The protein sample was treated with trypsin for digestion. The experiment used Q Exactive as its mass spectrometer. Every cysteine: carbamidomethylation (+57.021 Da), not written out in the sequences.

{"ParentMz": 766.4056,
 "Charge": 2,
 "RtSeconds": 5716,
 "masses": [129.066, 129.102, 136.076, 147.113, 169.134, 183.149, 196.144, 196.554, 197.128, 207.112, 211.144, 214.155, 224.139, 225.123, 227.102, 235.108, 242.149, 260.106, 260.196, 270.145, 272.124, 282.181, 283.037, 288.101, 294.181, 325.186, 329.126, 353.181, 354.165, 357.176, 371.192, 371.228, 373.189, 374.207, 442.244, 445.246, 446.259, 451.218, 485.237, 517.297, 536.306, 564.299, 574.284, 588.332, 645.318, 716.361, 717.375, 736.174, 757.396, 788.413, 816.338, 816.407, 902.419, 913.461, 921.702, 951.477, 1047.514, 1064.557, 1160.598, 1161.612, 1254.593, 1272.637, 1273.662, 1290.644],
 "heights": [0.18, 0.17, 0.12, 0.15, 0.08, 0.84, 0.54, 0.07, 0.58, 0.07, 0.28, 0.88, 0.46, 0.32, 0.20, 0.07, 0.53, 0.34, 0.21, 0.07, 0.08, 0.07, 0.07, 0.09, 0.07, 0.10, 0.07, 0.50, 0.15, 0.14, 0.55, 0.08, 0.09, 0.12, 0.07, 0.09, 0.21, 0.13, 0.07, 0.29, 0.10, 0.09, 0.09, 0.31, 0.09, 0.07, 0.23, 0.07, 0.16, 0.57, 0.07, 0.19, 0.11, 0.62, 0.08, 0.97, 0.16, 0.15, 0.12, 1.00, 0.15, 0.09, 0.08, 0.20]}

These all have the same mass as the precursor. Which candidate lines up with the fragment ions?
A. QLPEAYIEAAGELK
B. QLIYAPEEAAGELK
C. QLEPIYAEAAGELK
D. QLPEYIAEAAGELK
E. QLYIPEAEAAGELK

QLEPIYAEAAGELK, option C. Count the b and y ions that match: 9 for A, 8 for B, 13 for C, 10 for D and 10 for E.

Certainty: secure
Matched peaks: y11 1161.612 | y9 951.477 | a2 214.155 | PI-CO internal 183.149 | y8 788.413 | b3 371.192 | b2 242.149 | b3-H2O 353.181 | b2-H2O 224.139 | b2-NH3 225.123 | y6 588.332 | y5 517.297 | PI internal 211.144 | y7 717.375 | y4 446.259 | y2 260.196 | EP internal 227.102 | y12 1290.644 | AG internal 129.066 | y1-H2O 129.102 | parent-H2O 2+ 757.396 | b12-H2O 1254.593 | y1 147.113 | y10 1064.557 | b3-NH3 354.165 | b4-NH3 451.218 | immonium Y 136.076 | PIY internal 374.207 | b5-NH3 564.299 | PIYAE internal 574.284 | PIYA internal 445.246 | y12-H2O 1272.637 | y3-H2O 371.228 | AEA internal 272.124 | YA-CO internal 207.112 | YA internal 235.108